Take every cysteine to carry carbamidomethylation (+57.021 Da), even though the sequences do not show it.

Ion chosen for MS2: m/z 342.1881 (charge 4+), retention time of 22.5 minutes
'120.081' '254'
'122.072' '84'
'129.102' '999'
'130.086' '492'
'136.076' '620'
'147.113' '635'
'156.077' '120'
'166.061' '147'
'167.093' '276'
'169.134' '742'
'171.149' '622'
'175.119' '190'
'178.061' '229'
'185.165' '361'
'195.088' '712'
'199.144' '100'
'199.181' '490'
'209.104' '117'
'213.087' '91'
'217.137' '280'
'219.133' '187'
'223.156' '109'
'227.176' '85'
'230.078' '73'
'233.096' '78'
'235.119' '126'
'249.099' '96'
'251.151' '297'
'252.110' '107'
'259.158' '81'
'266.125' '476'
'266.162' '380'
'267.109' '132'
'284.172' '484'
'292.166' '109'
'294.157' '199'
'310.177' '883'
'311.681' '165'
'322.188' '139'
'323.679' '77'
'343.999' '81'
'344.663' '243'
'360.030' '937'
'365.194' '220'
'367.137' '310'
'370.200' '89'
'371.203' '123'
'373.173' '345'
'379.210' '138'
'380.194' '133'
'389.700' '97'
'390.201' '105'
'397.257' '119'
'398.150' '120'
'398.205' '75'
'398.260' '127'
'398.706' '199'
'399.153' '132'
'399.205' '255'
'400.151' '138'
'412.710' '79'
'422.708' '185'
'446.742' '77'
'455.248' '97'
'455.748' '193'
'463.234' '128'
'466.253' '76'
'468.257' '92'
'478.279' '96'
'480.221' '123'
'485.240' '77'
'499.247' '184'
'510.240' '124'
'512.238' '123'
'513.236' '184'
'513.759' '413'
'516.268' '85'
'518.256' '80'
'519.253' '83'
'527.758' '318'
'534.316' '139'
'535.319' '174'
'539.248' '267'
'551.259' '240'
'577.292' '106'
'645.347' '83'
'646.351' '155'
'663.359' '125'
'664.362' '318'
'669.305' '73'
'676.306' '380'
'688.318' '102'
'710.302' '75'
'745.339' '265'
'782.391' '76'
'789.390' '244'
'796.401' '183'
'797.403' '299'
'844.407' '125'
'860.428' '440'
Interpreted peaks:
y1+ 147.113
y2+ 310.177
y4+ 539.248
y5+ 676.306
y6+ 789.390
y7+ 860.428
y8++ 499.247
y9++ 527.758
y10++ 577.292
y1-H2O+ 129.102
y1-NH3+ 130.086
y2-H2O+ 292.166
a2+ 185.165
internal GHA 266.125
internal VGH 294.157
internal HAI 322.188
internal IHN 365.194
internal HND 367.137
internal GHAI 379.210
internal IHND 480.221
imm. Y 136.076
Putative peptide: IVVGHAIHNDYK 99%
Molecular formula: C62H96N18O17 | Explained intensity: 34% | Backbone bonds with an ion: 9 of 11 | Neutral mass: 1364.723 Da | Residues whose order the peaks leave open: I1-V2, N9-D10

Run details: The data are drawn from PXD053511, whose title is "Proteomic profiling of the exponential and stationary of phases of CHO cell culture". The sample material stems from Cricetulus griseus. Recorded for this sample: strain: CHO-K1GS (non-antibody producing); material: cell pellet; medium: CD FortiCHO with 4 mM L-glutamine; treatment: cycloheximide before harvest; dose: 100 µg/ml for 5 min; time: 96 h (exponential phase). Peptides were generated by digestion with trypsin. Fragment spectra were generated by HCD and measured on Orbitrap Eclipse.